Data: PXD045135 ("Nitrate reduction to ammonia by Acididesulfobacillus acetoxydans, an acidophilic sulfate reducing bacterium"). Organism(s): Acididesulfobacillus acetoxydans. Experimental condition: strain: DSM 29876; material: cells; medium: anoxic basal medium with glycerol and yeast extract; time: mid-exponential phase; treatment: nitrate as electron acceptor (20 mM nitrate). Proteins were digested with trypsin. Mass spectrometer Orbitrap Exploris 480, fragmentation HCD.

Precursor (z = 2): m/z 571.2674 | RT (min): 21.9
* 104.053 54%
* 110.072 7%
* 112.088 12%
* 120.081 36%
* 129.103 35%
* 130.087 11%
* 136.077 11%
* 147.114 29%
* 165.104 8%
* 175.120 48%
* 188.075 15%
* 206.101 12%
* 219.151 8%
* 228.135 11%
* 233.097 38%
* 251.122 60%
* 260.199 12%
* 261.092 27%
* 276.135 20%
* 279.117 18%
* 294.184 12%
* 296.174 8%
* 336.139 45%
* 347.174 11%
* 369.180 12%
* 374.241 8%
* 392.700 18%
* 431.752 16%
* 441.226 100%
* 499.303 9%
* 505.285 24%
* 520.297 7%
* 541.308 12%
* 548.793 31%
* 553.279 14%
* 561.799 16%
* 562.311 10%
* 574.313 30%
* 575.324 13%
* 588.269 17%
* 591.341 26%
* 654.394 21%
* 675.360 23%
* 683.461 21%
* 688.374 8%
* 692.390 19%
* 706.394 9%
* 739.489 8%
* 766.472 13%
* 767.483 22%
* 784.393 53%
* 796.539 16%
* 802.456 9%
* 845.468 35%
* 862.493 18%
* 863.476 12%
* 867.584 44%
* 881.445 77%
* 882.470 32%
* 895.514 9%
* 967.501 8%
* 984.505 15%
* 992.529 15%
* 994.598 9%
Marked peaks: 441.226 -> y7++, 881.445 -> y7+, 104.053 -> imm. M, 784.393 -> y6+, 233.097 -> a2+, 120.081 -> imm. F, 129.103 -> y1-H2O+, 147.114 -> y1+, 261.092 -> b2+, 392.700 -> y6++, 588.269 -> internal PPYTE, 294.184 -> y2+, 130.087 -> y1-NH3+, 136.077 -> imm. Y
Best match: MEPPYTEFK 0.95
Modified residues: none; Cleavages seen: 4 of 8; Source protein: Sulfite reductase (NADPH) (DEACI_0668, A0A8S0W6P1); Residues: 324-332; Species: Acididesulfobacillus acetoxydans; Precursor neutral mass: 1140.520 Da; Stretches of unproven order: M1-E2, P4-E7
Further peaks fit a co-eluting peptide: MFGLTPYRR [z=2] - 175.120 -> y1+, 279.117 -> b2+, 336.139 -> b3+, 591.341 -> y4+, 692.390 -> y5+, 862.493 -> y7+